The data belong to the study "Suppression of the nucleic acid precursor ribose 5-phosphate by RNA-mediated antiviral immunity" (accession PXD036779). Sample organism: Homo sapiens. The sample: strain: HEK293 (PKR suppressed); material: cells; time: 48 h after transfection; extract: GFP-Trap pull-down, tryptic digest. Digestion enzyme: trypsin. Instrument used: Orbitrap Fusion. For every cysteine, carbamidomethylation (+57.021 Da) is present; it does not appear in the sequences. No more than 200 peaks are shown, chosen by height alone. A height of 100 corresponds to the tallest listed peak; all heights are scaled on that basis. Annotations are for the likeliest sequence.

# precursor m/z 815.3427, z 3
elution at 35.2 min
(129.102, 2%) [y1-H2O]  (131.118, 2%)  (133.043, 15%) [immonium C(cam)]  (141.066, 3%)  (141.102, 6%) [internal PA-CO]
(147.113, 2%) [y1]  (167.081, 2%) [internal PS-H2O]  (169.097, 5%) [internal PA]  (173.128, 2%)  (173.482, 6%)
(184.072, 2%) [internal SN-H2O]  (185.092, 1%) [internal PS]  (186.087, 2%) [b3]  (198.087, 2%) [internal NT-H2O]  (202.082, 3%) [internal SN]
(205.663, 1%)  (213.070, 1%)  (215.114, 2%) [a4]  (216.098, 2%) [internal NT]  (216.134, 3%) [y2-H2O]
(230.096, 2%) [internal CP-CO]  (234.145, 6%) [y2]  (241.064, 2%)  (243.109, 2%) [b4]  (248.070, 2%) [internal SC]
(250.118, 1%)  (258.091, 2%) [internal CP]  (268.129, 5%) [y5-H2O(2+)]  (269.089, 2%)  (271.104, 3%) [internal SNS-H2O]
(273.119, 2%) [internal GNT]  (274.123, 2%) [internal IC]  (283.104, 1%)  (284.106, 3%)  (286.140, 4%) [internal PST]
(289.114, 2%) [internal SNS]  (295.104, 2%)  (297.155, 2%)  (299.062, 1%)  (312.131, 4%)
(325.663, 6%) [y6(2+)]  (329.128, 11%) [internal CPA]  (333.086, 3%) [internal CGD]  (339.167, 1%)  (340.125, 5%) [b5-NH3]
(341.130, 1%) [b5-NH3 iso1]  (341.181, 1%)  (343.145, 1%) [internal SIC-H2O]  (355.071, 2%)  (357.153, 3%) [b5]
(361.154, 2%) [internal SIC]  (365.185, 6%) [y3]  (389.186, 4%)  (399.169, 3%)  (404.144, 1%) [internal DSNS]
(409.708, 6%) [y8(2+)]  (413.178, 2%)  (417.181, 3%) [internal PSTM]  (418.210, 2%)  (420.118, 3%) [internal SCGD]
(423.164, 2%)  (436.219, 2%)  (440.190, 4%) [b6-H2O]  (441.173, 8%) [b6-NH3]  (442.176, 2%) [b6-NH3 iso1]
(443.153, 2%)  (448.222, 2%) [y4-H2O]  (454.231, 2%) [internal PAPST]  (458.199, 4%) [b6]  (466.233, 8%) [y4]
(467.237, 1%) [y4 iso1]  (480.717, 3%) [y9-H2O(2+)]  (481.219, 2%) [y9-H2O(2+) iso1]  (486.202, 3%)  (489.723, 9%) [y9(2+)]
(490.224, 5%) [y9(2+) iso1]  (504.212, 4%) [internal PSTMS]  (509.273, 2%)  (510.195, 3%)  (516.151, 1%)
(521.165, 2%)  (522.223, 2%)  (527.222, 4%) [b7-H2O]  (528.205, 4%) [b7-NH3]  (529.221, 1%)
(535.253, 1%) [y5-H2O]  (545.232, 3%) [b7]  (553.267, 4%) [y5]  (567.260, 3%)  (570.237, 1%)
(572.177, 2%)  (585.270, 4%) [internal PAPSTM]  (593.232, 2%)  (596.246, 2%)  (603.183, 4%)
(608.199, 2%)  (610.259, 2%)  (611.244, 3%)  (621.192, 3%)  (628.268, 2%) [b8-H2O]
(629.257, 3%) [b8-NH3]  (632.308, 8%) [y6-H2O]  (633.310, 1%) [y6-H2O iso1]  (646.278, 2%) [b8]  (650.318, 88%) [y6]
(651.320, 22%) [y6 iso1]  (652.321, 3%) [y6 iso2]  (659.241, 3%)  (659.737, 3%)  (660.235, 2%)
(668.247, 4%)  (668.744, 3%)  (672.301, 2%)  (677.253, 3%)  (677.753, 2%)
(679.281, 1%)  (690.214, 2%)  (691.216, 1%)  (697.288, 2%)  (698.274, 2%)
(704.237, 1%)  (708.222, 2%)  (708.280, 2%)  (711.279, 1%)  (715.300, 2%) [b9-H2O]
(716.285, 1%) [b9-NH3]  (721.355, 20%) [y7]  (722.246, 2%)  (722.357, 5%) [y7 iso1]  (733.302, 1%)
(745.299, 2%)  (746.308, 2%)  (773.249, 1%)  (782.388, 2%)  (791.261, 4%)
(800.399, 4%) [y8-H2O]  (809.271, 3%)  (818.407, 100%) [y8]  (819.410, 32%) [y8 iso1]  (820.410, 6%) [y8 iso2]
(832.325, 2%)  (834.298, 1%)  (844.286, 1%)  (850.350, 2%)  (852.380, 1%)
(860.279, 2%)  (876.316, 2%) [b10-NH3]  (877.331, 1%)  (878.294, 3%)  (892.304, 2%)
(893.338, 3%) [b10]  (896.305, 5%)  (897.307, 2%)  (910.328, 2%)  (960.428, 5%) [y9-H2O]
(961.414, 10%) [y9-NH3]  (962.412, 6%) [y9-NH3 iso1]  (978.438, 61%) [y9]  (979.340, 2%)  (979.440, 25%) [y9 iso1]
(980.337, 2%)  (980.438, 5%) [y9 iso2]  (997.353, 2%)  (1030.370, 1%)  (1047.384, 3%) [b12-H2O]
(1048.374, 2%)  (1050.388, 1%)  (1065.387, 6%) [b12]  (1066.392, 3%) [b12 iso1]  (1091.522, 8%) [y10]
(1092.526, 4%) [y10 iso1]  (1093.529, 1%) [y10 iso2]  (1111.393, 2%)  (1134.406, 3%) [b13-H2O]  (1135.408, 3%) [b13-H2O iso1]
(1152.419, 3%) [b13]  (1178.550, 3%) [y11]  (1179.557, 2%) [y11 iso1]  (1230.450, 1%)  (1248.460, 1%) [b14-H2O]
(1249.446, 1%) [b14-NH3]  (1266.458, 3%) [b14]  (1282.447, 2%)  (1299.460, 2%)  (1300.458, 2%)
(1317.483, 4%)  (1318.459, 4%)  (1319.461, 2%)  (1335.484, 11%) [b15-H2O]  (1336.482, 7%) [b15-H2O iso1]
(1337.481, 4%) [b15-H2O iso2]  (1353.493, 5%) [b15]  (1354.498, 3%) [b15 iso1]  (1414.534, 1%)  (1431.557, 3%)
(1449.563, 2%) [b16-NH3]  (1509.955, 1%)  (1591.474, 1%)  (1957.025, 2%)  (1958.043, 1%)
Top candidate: GGAGNTSTSCGDSNSICPAPSTMSK, probability 0.99
Calculated monoisotopic mass: 2443.0050 Da
Mass error: +0.5 ppm
Share of listed intensity explained: 77%
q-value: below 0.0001
Organism: Homo sapiens
Measured neutral mass: 2443.006 Da
Residues whose order the peaks leave open: G1-A3, S9-C10, G11-D12